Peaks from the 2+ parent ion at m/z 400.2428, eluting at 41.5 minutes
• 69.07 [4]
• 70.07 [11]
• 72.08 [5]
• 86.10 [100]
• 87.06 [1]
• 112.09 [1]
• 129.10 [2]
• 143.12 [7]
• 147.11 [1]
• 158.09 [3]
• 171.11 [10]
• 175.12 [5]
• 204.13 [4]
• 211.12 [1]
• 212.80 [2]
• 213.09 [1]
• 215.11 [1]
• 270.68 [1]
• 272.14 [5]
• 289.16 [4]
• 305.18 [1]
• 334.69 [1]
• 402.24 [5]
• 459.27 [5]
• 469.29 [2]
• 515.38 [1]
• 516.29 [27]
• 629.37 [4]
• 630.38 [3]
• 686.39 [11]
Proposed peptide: IGLGGLGGR
Confidence: 0.99
Competing matches: none in contention
PTMs: none | Theoretical neutral mass: 798.4712 Da | Share of listed intensity explained: 80% | Source protein: Glucan biosynthesis protein D (mdoD, N0BCG2) | Measured neutral mass: 798.471 Da | Order taken from the database: G5-L6
Assigned peaks:
mz,ion
175.12,y1
289.16,y3
459.27,y5
516.29,y6
629.37,y7
686.39,y8
171.11,b2
158.09,y1-NH3
215.11,y2-NH3
272.14,y3-NH3
143.12,a2
86.10,immonium L/I
112.09,immonium R-NH3

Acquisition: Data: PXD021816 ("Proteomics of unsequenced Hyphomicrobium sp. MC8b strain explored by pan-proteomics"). Sample from Hyphomicrobium sp. MC8b. Recorded for this sample: strain: MC8b; material: cells; medium: mineral minimal medium; time: exponential phase; genome: PRJEB40967. Proteins were digested with trypsin. Acquired on Q Exactive HF.